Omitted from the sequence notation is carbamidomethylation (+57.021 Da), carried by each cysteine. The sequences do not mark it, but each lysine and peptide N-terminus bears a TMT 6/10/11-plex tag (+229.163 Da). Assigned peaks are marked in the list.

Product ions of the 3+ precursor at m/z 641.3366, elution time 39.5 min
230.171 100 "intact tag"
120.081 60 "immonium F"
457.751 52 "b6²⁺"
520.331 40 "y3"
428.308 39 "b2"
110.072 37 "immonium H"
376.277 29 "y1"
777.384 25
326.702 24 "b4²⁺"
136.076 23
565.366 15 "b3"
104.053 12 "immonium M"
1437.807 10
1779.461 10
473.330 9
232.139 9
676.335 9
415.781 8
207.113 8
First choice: VVHSFDMEDIGSK 99%
Modified residues: only the fixed ones | Monoisotopic mass: 1921.0021 Da | Bonds covered: 6 of 12 | Precursor neutral mass: 1920.988 Da

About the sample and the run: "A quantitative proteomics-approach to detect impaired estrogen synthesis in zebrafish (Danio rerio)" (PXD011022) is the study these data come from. The material is from Danio rerio. Sample conditions: material: testis; time: 21 days exposure. enzyme=trypsin. Data acquired on Q Exactive.